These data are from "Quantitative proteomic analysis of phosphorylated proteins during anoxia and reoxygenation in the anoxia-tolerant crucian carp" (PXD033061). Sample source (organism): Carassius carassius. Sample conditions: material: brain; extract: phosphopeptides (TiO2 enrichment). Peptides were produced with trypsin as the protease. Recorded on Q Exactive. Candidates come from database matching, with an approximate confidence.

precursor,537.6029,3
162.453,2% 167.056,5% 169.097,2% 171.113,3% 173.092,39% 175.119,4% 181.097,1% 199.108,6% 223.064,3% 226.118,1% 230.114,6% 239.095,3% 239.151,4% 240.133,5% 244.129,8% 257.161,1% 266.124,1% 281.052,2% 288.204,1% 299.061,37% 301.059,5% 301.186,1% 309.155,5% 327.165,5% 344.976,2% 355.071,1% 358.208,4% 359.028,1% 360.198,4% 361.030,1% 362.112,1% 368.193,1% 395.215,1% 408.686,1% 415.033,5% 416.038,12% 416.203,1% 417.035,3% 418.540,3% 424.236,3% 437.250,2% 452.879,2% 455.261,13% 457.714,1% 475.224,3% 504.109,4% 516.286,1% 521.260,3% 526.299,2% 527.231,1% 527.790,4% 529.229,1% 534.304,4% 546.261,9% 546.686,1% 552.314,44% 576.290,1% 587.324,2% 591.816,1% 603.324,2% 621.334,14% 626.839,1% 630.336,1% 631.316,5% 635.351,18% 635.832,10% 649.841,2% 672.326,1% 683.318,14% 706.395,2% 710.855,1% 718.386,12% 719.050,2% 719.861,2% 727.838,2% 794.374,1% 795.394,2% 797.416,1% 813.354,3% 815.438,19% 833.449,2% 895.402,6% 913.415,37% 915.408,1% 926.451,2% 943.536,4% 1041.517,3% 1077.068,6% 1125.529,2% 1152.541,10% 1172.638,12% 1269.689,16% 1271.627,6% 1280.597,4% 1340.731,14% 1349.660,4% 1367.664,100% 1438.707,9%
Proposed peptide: TAAPTQKPPS(ph)PPGPGK
Est. probability: 99%
Modified residues: phosphorylation on S10; Elemental formula: C68H112N19O24P; Precursor mass error: +0.2 ppm; Intensity explained: 67%; Bonds covered: 9 of 15; Order taken from the database: T1-A2, P4-Q6, P9-S10, P14-K16
Peak annotations: 301.186: y3; 358.208: y4; 455.261: y5; 552.314: y6; 408.686: y8++; 913.415: y9; 1041.517: y10; 521.260: y10++; 1367.664: y13; 1438.707: y14; 719.861: y14++; 173.092: b2; 244.129: b3; 621.334: y7-H3PO4; 718.386: y8-H3PO4; 815.438: y9-H3PO4; 895.402: y9-H2O; 943.536: y10-H3PO4; 1152.541: y11-NH3; 1172.638: y12-H3PO4; 1269.689: y13-H3PO4; 1349.660: y13-H2O; 635.351: y13-H3PO4++; 1340.731: y14-H3PO4; 710.855: y14-H2O++; 706.395: y15-H3PO4++; 226.118: b3-H2O; 169.097: int AP; 171.113: int PT-CO; 181.097: int PT-H2O; 199.108: int PT; 230.114: int TQ; 240.133: int AAP; 257.161: int QK; 309.155: int PGPG; 327.165: int PTQ; 362.112: int PPS(ph)